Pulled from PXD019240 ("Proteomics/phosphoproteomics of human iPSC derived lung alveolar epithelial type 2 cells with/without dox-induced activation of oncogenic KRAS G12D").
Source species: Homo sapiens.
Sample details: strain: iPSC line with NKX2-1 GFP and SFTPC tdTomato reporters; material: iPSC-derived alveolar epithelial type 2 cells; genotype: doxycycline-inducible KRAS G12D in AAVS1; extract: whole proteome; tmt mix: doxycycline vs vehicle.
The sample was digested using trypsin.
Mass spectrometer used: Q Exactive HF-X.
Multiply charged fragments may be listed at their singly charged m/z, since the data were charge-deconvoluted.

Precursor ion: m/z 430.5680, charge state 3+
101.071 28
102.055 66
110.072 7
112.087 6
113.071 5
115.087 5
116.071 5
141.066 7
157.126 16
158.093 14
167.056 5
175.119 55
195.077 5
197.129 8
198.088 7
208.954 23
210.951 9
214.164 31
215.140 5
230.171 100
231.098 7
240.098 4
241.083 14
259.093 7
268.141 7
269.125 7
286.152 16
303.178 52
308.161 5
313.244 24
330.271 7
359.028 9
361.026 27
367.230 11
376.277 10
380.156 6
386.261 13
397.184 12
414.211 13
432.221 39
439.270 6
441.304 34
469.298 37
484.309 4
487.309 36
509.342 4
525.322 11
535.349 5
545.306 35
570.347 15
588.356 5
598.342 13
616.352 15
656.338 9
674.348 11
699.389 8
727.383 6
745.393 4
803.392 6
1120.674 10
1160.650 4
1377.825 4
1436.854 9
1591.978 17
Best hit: EK[+229.1629]EELEQR [secure]
Modified residues: a TMT 6/10/11-plex tag on K2
Chemical formula: C51[13C]4H93N14[15N]O20
Error: -0.3 ppm
Backbone bonds with an ion: 7 of 7
Source protein: Eukaryotic translation initiation factor 3 subunit A (EIF3A, Q14152)
Location: 590-597
Precursor neutral mass: 1288.682 Da
Order taken from the database: none
Assignments:
101.071  Imm-Q
102.055  a1
112.087  Imm-R-NH3
158.093  y1-NH3
175.119  y1
230.171  whole tag
231.098  int. EE-CO
241.083  int. EE-H2O
259.093  int. EE
286.152  y2-NH3
303.178  y2
414.211  y3-H2O
432.221  y3
469.298  b2-H2O
487.309  b2
545.306  y4
588.356  a3
598.342  b3-H2O
616.352  b3
656.338  y5-H2O
674.348  y5
727.383  b4-H2O
745.393  b4
803.392  y6
1160.650  y7